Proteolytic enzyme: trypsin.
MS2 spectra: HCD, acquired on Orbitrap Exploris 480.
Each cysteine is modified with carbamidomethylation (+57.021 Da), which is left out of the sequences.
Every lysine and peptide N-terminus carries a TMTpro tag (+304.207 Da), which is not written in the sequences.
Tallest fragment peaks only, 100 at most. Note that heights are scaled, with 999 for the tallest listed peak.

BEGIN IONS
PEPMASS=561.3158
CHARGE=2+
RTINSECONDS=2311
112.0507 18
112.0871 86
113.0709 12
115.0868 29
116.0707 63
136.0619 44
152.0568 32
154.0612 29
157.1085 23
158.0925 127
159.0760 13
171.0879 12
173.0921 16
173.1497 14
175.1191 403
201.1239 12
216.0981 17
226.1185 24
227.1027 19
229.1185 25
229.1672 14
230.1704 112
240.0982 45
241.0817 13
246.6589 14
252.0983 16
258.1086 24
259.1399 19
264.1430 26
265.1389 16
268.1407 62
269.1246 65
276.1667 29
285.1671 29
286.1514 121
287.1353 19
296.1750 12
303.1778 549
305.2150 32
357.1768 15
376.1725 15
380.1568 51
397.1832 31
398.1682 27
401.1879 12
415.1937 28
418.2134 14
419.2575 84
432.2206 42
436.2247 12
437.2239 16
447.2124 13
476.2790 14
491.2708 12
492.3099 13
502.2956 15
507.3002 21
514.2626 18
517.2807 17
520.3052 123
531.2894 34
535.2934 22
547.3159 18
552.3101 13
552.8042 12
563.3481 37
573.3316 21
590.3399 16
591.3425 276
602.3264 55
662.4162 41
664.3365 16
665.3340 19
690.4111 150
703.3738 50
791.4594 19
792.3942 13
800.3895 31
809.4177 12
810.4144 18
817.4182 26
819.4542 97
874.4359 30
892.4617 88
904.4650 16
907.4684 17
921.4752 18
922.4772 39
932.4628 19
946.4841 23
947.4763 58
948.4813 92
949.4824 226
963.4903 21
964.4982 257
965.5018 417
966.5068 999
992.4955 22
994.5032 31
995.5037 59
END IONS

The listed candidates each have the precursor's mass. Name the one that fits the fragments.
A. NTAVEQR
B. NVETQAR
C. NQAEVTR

Answer: A

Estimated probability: 0.99
Peak assignments:
- y1, 175.1191
- y2, 303.1778
- y3, 432.2206
- y4, 531.2894
- y5, 602.3264
- y6, 703.3738
- b1, 419.2575
- b2, 520.3052
- b3, 591.3425
- b4, 690.4111
- b5, 819.4542
- y1-H2O, 157.1085
- y1-NH3, 158.0925
- y2-H2O, 285.1671
- y2-NH3, 286.1514
- y3-NH3, 415.1937
- y4-NH3, 514.2626
- b2-H2O, 502.2956
- b3-H2O, 573.3316
- a2, 492.3099
- a3, 563.3481
- a4, 662.4162
- a5, 791.4594
- prec-H2O++, 552.3101
- prec-NH3++, 552.8042
- int. VEQ, 357.1768
- Imm-R-NH3, 112.0871
- whole tag, 305.2150